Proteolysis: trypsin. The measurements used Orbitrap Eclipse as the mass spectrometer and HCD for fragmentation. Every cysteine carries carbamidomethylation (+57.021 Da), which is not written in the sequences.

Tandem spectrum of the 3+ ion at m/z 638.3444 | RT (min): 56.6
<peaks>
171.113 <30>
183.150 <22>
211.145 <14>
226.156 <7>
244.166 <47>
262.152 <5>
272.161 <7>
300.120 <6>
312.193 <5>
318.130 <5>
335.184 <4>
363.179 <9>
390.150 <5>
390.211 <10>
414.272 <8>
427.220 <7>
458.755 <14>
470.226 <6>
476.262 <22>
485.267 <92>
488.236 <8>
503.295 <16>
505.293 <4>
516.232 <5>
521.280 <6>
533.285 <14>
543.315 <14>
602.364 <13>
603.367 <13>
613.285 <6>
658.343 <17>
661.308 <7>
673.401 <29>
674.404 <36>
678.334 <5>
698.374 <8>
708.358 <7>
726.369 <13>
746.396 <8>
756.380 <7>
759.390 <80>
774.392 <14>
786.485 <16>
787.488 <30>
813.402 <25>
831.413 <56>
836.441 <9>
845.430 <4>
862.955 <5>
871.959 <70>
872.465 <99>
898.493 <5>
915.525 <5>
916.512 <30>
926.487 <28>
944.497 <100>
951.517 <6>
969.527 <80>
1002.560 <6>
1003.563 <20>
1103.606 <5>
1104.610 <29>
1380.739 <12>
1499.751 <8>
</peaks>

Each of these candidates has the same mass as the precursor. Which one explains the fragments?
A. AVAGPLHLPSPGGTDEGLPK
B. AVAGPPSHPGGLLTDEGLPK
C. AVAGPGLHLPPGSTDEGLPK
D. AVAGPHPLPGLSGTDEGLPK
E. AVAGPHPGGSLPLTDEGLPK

E

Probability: 99%
Labelled peaks: b11 (944.497); y18++ iso1 (872.465); y9++ (485.267); y9 (969.527); y7 (759.390); y18++ (871.959); b10 (831.413); y2 (244.166); b2 (171.113); b11-H2O (926.487); b10-H2O (813.402); int. LP-CO (183.150); y9-H2O++ (476.262); y6 (658.343); y5 (543.315); int. LP (211.145); b6 (533.285); b9-H2O (726.369); y14 (1380.739); int. AGPH (363.179); y17++ (836.441); y4 (414.272); b16 (1499.751); y2-H2O (226.156); int. PLTD (427.220); y5++ (272.161); b12++ (521.280); y9-H2O (951.517); int. PLTDEG (613.285); y18-H2O++ (862.955); int. PLT (312.193)
Likely also present: AVTSEIAVLQSR, 2+, precursor 637.36. Ions: y2 (262.152); y3 (390.211); b5 (488.236); y4 (503.295); y5 (602.364); y6 (673.401); y7 (786.485); y8 (915.525); y9 (1002.560); y10 (1103.606)